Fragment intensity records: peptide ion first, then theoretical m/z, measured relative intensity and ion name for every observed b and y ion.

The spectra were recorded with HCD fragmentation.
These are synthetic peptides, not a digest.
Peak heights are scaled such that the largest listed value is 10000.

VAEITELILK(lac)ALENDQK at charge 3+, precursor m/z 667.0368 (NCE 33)
147.1128	1665 y1;
171.1128	3789 b2;
275.1714	2426 y2;
300.1554	2932 b3;
373.6876	180 y6^2;
390.1983	1096 y3;
413.2395	1052 b4;
504.2412	3198 y4;
509.2642	829 y8^2;
514.2871	1080 b5;
565.8062	305 y9^2;
627.3712	587 b11^2;
633.2839	4604 y5;
643.3297	2756 b6;
746.3679	5630 y6;
756.4138	3604 b7;
817.4050	10000 y7;
869.4979	1848 b8;
982.5819	617 b9;
1017.5211	4600 y8;
1130.6052	3542 y9;
1243.6892	714 y10

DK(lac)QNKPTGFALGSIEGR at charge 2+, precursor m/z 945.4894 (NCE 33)
175.1190	657 y1;
232.1404	876 y2;
316.1503	1818 b2;
361.1830	197 y3;
444.2089	912 b3;
474.2671	170 y4;
558.2518	266 b4;
561.2991	208 y5;
602.8196	83 y12^2;
618.3206	905 y6;
666.8671	497 y13^2;
723.8886	107 y14^2;
731.4046	469 y7;
783.3995	136 b6;
787.9179	167 y15^2;
802.4418	588 y8;
884.4472	134 b7;
887.9760	724 y16^2;
941.4687	130 b8;
949.5101	376 y9;
1006.5316	655 y10;
1107.5793	646 y11;
1204.6321	10000 y12;
1332.7271	605 y13;
1446.7699	865 y14;
1574.8285	292 y15

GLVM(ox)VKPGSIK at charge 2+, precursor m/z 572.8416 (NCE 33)
147.1128	3848 y1;
171.1128	7280 b2;
260.1969	1384 y2;
270.1812	3960 b3;
347.2289	300 y3;
404.2504	552 y4;
417.2166	2778 b4;
438.2546	4758 y8^2;
487.7888	6313 y9^2;
501.3031	10000 y5;
516.2850	1500 b5;
544.3308	475 y10^2;
629.3981	4653 y6;
728.4665	5508 y7;
875.5019	5928 y8;
885.4863	514 b9;
974.5703	1530 y9;
998.5703	574 b10

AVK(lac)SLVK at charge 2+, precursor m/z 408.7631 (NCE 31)
147.1128	3118 y1;
171.1128	2512 b2;
246.1812	1279 y2;
323.7103	840 y5^2;
359.2653	585 y3;
371.2289	775 b3;
373.2445	1548 y6^2;
446.2973	3113 y4;
458.2609	413 b4;
571.3450	473 b5;
646.4134	10000 y5;
670.4134	21 b6;
745.4818	1185 y6

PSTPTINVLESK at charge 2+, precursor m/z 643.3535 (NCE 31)
147.1128	1256 y1;
185.0921	3433 b2;
234.1448	3164 y2;
286.1397	1836 b3;
363.1874	1112 y3;
383.1925	222 b4;
476.2715	1547 y4;
484.2402	106 b5;
500.7873	2179 y9^2;
551.3112	2308 y10^2;
575.3399	615 y5;
597.3243	160 b6;
689.3828	2015 y6;
711.3672	378 b7;
802.4669	1053 y7;
903.5146	1338 y8;
923.5197	15 b9;
1000.5673	10000 y9;
1101.6150	1385 y10;
1188.6471	1593 y11